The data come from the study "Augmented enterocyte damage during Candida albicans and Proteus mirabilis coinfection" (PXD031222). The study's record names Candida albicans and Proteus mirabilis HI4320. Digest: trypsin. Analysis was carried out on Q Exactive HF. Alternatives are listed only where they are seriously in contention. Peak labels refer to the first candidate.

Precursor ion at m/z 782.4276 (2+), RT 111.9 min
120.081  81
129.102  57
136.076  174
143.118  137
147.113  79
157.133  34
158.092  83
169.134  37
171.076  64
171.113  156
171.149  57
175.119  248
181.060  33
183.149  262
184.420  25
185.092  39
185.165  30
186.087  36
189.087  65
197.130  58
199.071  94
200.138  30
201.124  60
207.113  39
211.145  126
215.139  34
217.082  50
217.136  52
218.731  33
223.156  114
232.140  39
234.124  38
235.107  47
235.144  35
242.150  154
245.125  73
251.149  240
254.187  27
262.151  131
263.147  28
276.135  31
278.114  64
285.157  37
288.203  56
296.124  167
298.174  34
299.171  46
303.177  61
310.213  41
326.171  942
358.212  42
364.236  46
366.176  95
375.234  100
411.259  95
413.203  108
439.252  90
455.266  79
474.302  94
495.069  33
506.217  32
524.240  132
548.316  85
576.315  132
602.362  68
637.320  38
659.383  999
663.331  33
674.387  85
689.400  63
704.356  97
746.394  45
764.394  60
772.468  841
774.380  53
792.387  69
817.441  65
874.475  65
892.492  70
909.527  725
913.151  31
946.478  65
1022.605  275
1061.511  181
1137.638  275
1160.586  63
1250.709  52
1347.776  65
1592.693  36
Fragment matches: y(1)-17 = 158.092, y(1) = 175.119, int PL-28 = 183.149, int SP = 185.092, int GQ = 186.087, a(2) = 189.087, b(2)-18 = 199.071, int LS = 201.124, int PL = 211.145, b(2) = 217.082, int LH-28 = 223.156, y(2)-17 = 245.125, int LH = 251.149, y(2) = 262.151, int GQV = 285.157, b(3)-18 = 296.124, int SPL = 298.174, int LGQ = 299.171, int PLD = 326.171, y(3)-17 = 358.212, int LHL = 364.236, int DLH = 366.176, y(3) = 375.234, int SPLD = 413.203, int PLDL = 439.252, y(8)^2 = 455.266, y(4) = 474.302, b(5)-18 = 524.240, int PLDLH = 576.315, y(5) = 602.362, b(6)-18 = 637.320, y(6) = 659.383, y(12)^2 = 674.387, int PLDLHL = 689.400, a(7) = 764.394, y(7) = 772.468, b(7)-18 = 774.380, b(7) = 792.387, y(8)-17 = 892.492, y(8) = 909.527, y(9) = 1022.605, y(10) = 1137.638, y(11) = 1250.709, y(12) = 1347.776
Peptide: ESPLDLHLGQVLSR (confidence 0.99)
Modifications: none
Molecular formula: C68H114N20O22
Theoretical neutral mass: 1562.8417 Da
Precursor error: -0.6 ppm
Share of listed intensity explained: 73%
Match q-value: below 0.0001
Measured neutral mass: 1562.841 Da
Probable co-eluting peptide: GLAYVDELSAEEIR [z=2] - b(2) = 171.113, b(3) = 242.150, y(2) = 288.203, y(6) = 704.356, y(7) = 817.441, y(8) = 946.478, y(9) = 1061.511